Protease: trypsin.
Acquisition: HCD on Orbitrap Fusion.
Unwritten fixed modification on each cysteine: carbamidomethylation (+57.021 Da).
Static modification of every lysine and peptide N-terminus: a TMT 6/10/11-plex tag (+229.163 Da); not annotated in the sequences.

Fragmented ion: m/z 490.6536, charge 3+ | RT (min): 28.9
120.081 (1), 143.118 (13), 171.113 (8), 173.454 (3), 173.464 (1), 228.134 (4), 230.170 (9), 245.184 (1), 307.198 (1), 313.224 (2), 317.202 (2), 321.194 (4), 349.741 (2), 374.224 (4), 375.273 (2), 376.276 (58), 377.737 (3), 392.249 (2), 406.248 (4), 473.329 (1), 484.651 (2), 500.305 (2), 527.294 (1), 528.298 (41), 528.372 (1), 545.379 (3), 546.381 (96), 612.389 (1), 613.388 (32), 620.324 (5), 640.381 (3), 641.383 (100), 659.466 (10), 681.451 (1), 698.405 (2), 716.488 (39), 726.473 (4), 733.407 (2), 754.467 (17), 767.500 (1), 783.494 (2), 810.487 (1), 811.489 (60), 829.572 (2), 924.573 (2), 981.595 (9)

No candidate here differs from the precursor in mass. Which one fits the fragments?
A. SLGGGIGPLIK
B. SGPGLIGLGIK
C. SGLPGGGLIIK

Candidate B, SGPGLIGLGIK. The matched b and y ions number 4 for A, 14 for B and 8 for C.

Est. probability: 99%
Annotated peaks: 376.28 y1, 245.18 y2^2, 546.38 y3, 659.47 y4, 716.49 y5, 829.57 y6, 317.20 b1, 374.22 b2, 528.30 b4, 641.38 b5, 754.47 b6, 811.49 b7, 924.57 b8, 981.60 b9, 528.37 y3-H2O, 500.31 a4, 613.39 a5, 726.47 a6, 783.49 a7, 484.65 p-H2O^3, 143.12 int GL-CO, 171.11 int GL, 228.13 int GLG, 230.17 cleaved tag